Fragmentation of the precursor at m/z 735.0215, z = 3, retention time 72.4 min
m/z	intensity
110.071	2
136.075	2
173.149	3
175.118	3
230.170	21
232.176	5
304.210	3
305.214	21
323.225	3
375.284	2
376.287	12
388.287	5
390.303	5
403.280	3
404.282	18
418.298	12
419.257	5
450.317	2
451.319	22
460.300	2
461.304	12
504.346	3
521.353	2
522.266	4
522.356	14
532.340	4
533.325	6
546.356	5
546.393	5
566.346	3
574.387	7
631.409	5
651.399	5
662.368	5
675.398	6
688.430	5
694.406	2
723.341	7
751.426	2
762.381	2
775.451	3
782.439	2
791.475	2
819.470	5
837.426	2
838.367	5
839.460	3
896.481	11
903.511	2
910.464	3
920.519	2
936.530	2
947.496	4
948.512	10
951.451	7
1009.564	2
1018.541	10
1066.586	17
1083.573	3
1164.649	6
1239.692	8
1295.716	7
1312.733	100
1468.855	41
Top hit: (+304.21)-IQEM(+15.99)SDEVLDSNPYSR (highly likely)
Formula: C86[13C]7H148N22[15N]2O35S
Error: -0.4 ppm
Intensity explained: 15%
Bonds covered: 8 of 15
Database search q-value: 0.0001
Taxon: Mus musculus
Precursor neutral mass: 2202.043 Da
Residues whose order the peaks leave open: M4-V8, S11-N12, P13-S15
Peak identities:
110.071	2	?
136.075	2	imm Y
173.149	3	?
175.118	3	y1
230.170	21	?
232.176	5	?
304.210	3	?
305.214	21	cleaved tag
323.225	3	?
375.284	2	?
376.287	12	?
388.287	5	?
390.303	5	a1
403.280	3	?
404.282	18	?
418.298	12	b1
419.257	5	?
450.317	2	?
451.319	22	?
460.300	2	?
461.304	12	?
504.346	3	?
521.353	2	?
522.266	4	y4
522.356	14	?
532.340	4	?
533.325	6	?
546.356	5	b2
546.393	5	?
566.346	3	?
574.387	7	?
631.409	5	?
651.399	5	?
662.368	5	?
675.398	6	b3
688.430	5	?
694.406	2	?
723.341	7	y6
751.426	2	?
762.381	2	?
775.451	3	?
782.439	2	?
791.475	2	?
819.470	5	?
837.426	2	?
838.367	5	y7
839.460	3	?
896.481	11	?
903.511	2	?
910.464	3	?
920.519	2	?
936.530	2	?
947.496	4	?
948.512	10	?
951.451	7	y8
1009.564	2	?
1018.541	10	?
1066.586	17	?
1083.573	3	?
1164.649	6	?
1239.692	8	?
1295.716	7	?
1312.733	100	?
1468.855	41	?
Further peaks fit a co-eluting peptide: (+304.21)-VGLGGMEAK(+304.21) (2+), giving 451.319 y1, 461.304 b2, 522.356 y2, 574.387 b3, 631.409 b4, 651.399 y3, 688.430 b5, 782.439 y4, 819.470 b6, 839.460 y5, 896.481 y6, 948.512 b7, 1009.564 y7, 1066.586 y8

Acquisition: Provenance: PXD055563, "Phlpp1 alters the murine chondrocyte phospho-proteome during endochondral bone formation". Species sampled: Mus musculus. Sample conditions: material: chondrocytes; extract: total protein (unenriched); fraction: 11. Enzyme used for proteolysis: trypsin. The experiment used Orbitrap Fusion Lumos as its mass spectrometer.